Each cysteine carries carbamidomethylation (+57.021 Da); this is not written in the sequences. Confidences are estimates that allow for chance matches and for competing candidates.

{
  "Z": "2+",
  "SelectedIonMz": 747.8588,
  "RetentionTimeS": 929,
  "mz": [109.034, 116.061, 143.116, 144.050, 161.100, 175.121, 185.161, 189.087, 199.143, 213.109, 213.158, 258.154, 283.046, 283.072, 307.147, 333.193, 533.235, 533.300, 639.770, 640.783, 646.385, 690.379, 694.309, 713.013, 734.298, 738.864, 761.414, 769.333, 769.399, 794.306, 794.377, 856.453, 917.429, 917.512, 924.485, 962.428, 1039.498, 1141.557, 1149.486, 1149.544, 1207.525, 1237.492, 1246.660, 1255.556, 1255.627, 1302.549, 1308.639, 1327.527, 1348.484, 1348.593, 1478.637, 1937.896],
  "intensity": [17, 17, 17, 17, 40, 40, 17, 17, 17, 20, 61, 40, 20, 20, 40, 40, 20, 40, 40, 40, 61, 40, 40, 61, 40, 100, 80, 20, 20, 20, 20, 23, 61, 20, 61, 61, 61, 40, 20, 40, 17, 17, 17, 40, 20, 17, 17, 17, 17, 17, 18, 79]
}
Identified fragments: y1+ at 175.12, y3+ at 333.19, y5+ at 533.30, y6+ at 646.39, y7+ at 761.41, y8+ at 924.49, y9+ at 1039.50, y11+ at 1255.56, b6+ at 734.30, b8+ at 962.43, y2-H2O+ at 258.15, precursor-H2O++ at 738.86
Best hit: (-17.03)-QKSEDYDIVTGTR (secure)
Chemical formula: C63H99N17O25 | Monoisotopic mass: 1493.6998 Da | Bond coverage: 8 of 12 | Measured neutral mass: 1493.703 Da

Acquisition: Recorded for this sample: organism: Schwanniomyces etchellsii; strain: CECT 11406; material: yeast cells. Protease: trypsin. Spectrometer: TripleTOF 6600+.